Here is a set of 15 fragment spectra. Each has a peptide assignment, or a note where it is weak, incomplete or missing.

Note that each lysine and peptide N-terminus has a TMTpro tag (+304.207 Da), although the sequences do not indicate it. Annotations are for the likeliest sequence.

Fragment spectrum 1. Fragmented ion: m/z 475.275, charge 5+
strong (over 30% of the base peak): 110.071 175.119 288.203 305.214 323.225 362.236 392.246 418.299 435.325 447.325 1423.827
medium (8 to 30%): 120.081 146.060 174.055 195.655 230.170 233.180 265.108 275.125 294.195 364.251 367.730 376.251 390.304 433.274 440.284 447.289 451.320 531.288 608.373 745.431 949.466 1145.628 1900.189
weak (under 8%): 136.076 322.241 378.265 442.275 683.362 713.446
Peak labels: nothing assigned
Proposed peptides: unknown
Neutral mass: 2371.339 Da

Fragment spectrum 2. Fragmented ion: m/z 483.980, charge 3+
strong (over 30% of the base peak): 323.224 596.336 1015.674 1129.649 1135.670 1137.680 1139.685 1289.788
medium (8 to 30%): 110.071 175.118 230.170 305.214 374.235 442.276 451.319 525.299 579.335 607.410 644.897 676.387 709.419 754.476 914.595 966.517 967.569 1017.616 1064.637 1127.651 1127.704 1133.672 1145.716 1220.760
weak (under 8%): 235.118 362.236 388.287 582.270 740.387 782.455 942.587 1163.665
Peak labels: nothing assigned
Proposed peptides: not identified
Neutral mass: 1448.918 Da

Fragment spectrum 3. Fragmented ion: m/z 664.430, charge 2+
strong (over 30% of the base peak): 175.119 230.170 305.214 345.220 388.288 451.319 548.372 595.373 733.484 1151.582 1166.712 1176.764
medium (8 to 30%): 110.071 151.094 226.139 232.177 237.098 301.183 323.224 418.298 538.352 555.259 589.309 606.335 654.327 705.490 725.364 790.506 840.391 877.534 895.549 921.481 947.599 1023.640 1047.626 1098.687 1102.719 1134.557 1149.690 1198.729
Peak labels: nothing assigned
Proposed peptides: unassigned
Neutral mass: 1326.845 Da

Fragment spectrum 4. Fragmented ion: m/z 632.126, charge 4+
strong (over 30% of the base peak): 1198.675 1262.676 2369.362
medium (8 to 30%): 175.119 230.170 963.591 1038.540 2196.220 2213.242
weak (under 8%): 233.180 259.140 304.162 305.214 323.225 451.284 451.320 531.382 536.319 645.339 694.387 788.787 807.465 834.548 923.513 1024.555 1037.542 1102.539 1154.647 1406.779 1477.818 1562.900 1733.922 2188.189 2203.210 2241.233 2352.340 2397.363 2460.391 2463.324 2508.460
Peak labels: nothing assigned
Proposed peptides: not identified
Neutral mass: 2524.475 Da

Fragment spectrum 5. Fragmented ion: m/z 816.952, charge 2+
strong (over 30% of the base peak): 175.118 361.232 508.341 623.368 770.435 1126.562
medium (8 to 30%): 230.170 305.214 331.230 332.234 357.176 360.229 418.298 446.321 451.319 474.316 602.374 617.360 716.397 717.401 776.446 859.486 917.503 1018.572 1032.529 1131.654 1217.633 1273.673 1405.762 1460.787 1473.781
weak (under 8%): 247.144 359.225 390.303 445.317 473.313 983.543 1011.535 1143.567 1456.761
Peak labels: nothing assigned
Proposed peptides: not identified
Neutral mass: 1631.889 Da

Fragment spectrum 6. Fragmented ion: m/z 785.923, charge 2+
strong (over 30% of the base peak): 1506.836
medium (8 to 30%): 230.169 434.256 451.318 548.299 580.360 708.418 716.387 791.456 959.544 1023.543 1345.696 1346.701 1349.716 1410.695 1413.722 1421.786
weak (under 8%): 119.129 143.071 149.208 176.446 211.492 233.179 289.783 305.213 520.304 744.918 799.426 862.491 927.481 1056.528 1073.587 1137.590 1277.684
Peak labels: 451.318 y1 +K; 580.360 y2 +E; 708.418 y3 +Q; 1023.543 y6 +PAM(ox); 1137.590 y7 +N; 434.256 b1 +E; 548.299 b2 +N; 716.387 b4 +PA; 791.456 y4-64; 862.491 y5-64; 959.544 y6-64; 1073.587 y7-64; 799.426 b5-64; 927.481 b6-64; 1056.528 b7-64; 520.304 a2; 305.213 whole tag
Proposed peptides:
#1 ENPAM(ox)QEK (confidence 90%)
Neutral mass: 1569.831 Da | Order not fixed by the main ion series: P3-A4

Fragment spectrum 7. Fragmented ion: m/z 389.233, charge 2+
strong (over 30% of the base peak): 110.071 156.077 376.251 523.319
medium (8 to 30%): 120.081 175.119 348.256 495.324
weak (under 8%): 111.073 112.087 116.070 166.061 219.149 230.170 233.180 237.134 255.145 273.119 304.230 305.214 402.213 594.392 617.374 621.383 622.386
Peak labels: nothing assigned
Proposed peptides: none found
Neutral mass: 776.451 Da

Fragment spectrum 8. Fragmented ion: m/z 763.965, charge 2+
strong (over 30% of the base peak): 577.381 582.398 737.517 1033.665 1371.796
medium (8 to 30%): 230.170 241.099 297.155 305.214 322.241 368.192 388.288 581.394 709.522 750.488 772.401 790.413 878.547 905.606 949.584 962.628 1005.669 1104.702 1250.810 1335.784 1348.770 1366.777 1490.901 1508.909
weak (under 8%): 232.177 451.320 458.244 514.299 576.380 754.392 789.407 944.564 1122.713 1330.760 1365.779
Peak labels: nothing assigned
Proposed peptides: no confident match
Neutral mass: 1525.915 Da

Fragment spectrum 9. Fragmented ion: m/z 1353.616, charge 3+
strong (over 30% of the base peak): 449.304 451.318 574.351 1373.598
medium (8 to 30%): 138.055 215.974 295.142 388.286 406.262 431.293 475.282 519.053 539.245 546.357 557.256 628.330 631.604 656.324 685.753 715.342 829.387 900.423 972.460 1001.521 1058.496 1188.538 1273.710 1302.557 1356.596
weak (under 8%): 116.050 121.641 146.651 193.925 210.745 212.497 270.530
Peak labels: nothing assigned
Proposed peptides: none found
Neutral mass: 4057.826 Da

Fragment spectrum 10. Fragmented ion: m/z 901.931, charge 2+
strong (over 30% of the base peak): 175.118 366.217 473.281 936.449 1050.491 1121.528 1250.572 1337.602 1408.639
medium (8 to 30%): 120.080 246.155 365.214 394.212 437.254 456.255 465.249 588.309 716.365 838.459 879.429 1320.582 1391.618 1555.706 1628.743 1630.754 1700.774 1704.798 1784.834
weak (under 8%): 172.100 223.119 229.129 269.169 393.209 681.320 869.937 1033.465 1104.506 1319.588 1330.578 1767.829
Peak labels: nothing assigned
Proposed peptides: no confident match
Neutral mass: 1801.847 Da

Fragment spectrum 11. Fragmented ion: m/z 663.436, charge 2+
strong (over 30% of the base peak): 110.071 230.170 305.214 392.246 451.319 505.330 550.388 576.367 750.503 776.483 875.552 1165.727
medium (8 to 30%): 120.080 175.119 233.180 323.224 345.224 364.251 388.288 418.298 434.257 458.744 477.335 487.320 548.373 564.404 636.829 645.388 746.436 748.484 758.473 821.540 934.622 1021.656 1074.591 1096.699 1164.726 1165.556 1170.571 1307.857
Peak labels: 451.319 y1 +K; 550.388 y2 +V; 750.503 y4 +SL; 821.540 y5 +A; 934.622 y6 +I; 392.246 b1 +S; 505.330 b2 +I; 576.367 b3 +A; 776.483 b5 +SL; 875.552 b6 +V; 487.320 b2-18; 645.388 b4-18; 758.473 b5-18; 364.251 a1; 477.335 a2; 548.373 a3; 748.484 a5; 305.214 whole tag
Proposed peptides:
#1 SIASLVK (confidence 75%)
Neutral mass: 1324.857 Da

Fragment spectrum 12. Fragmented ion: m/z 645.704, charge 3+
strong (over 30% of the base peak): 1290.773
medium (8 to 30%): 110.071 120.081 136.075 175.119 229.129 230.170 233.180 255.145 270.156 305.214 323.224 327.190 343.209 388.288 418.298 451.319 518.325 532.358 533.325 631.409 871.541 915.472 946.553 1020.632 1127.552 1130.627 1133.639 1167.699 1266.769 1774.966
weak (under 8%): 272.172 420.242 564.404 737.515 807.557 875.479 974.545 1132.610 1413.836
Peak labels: 175.119 y1 +R; 272.172 y2 +P; 915.472 y7; 1127.552 y9 +PD; 737.515 b1 +K; 1020.632 b4 +APD; 1167.699 b5 +F; 1266.769 b6 +V; 1413.836 b7 +F; 255.145 y2-17; 120.081 immonium F; 136.075 immonium Y; 305.214 whole tag
Proposed peptides:
#1 KAPDFVFYSPR (confidence 98%)
Neutral mass: 1934.090 Da | Order not fixed by the main ion series: P3-D4, Y8-S9

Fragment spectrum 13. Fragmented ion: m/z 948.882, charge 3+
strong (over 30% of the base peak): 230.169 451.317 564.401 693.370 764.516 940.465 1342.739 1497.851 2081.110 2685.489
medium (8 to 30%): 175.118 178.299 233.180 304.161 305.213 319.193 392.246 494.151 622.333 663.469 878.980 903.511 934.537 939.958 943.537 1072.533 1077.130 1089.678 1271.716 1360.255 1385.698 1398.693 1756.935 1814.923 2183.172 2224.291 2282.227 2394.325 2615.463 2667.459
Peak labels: 451.317 y1 +K; 564.401 y2 +L; 663.469 y3 +V; 764.516 y4 +T; 1089.678 y7 +PLD; 392.246 b1 +S; 622.333 b3 +TE; 693.370 b4 +A; 903.511 b6 +PL; 1497.851 b11; 2081.110 b17; 2394.325 b20 +TVL; 305.213 whole tag
Proposed peptides:
#1 STEAPLIIRPDSGNPLDTVLK (confidence 99%)
Neutral mass: 2843.624 Da | Order not fixed by the main ion series: T2-E3, P5-L6, I7-D11, S12-N14, P15-D17

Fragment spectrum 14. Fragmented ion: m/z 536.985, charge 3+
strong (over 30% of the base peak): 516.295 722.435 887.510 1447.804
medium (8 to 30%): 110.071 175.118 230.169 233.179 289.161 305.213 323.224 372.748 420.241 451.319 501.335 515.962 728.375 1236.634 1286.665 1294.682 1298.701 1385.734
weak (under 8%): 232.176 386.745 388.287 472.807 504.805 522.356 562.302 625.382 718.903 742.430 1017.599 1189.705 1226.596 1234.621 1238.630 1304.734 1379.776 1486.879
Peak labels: nothing assigned
Proposed peptides: none found
Neutral mass: 1607.933 Da

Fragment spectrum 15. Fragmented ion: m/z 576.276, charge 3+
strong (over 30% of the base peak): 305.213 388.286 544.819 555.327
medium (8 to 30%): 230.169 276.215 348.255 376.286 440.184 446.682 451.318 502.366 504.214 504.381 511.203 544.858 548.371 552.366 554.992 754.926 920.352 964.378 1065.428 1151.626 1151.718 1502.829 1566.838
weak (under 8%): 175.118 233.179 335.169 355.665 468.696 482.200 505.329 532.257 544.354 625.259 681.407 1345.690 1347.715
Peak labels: nothing assigned
Proposed peptides: unknown
Neutral mass: 1725.806 Da

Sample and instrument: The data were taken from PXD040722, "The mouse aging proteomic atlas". Species: Mus musculus. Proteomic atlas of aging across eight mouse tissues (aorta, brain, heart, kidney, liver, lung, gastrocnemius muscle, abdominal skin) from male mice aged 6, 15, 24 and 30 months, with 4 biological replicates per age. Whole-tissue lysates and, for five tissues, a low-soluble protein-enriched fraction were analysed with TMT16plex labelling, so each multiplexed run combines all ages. Protein digestion was performed with trypsin. The instrument was Orbitrap Fusion Lumos.